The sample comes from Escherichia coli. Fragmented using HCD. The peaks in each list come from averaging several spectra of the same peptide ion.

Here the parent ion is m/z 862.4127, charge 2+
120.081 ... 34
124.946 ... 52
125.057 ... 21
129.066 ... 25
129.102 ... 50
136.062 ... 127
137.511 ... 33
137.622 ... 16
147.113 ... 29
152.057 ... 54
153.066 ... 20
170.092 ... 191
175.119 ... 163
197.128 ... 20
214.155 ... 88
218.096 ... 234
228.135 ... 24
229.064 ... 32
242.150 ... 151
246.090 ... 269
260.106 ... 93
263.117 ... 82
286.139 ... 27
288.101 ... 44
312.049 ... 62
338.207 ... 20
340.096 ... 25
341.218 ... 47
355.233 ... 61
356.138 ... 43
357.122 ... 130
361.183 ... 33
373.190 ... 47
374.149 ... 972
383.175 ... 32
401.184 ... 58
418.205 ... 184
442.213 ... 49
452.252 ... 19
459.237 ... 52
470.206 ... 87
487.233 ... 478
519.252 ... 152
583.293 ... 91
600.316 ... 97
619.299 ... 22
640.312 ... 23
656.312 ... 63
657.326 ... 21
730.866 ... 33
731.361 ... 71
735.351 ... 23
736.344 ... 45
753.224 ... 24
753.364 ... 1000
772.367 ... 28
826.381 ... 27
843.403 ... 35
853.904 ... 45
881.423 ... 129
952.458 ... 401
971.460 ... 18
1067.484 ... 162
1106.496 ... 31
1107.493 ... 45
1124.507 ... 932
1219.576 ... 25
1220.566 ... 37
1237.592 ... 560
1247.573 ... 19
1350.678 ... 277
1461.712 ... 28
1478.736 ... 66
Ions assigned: 175.12 = y1; 361.18 = y3; 418.21 = y4; 519.25 = y5; 656.31 = y6; 753.36 = y7; 881.42 = y8; 952.46 = y9; 1067.48 = y10; 1124.51 = y11; 1237.59 = y12; 619.30 = y12++; 1350.68 = y13; 1478.74 = y14; 246.09 = b2; 374.15 = b3; 487.23 = b4; 600.32 = b5; 772.37 = b7; 843.40 = b8; 971.46 = b9; 735.35 = y7-H2O; 736.34 = y7-NH3; 1106.50 = y11-H2O; 1219.58 = y12-H2O; 1220.57 = y12-NH3; 1461.71 = y14-NH3; 730.87 = y14-H2O++; 731.36 = y14-NH3++; 229.06 = b2-NH3; 356.14 = b3-H2O; 357.12 = b3-NH3; 470.21 = b4-NH3; 583.29 = b5-NH3; 640.31 = b6-NH3; 826.38 = b8-NH3; 218.10 = a2; 459.24 = a4; 853.90 = parent-NH3++; 214.16 = int. QL-CO; 242.15 = int. QL; 260.11 = int. MQ; 286.14 = int. LGD; 355.23 = int. QLL; 373.19 = int. MQL; 657.33 = y6 isotope
Proposed peptide: NMQLLGDAQPHTGGER (0.99)
PTMs: none
Monoisotopic mass: 1722.8108 Da
Source protein: ATP-dependent RNA helicase DeaD (deaD, P0A9P6)
Location: 556-571